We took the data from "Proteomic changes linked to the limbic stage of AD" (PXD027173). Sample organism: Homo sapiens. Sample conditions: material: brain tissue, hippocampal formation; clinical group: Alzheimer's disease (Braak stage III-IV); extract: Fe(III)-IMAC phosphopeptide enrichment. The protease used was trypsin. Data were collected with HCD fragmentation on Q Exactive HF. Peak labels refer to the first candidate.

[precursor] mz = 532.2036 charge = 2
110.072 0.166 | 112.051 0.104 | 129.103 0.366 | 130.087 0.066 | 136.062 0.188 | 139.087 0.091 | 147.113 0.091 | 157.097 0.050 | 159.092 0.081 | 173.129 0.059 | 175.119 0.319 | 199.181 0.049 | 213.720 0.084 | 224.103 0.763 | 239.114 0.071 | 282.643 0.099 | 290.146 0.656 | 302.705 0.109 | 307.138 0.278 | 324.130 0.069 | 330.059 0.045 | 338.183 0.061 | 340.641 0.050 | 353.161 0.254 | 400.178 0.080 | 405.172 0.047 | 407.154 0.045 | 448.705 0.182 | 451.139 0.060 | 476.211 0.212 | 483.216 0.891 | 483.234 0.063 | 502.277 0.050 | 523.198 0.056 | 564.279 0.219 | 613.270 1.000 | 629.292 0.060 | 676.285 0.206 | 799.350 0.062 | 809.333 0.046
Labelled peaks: 175.12 = y1; 290.15 = y2; 405.17 = y3; 476.21 = y4; 613.27 = y5; 307.14 = y5++; 799.35 = y6; 400.18 = y6++; 448.71 = y7++; 451.14 = b3; 353.16 = b3-H3PO4; 676.29 = b6-H3PO4; 483.22 = precursor-H3PO4++; 523.20 = precursor-H2O++; 324.13 = internal-HAD; 110.07 = imm H; 159.09 = imm W
Best match: S[Phospho]PWHADDR
Confidence: 0.99
Alternatives: none close
Mods: phosphorylation on S1
Elemental formula: C42H59N14O17P
Calculated mass: 1062.3920 Da
Mass error: +0.6 ppm
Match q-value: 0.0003
From protein: Protein DENND6B (DENND6B, Q8NEG7)
Location: 106-113
Measured neutral mass: 1062.393 Da
Stretches of unproven order: none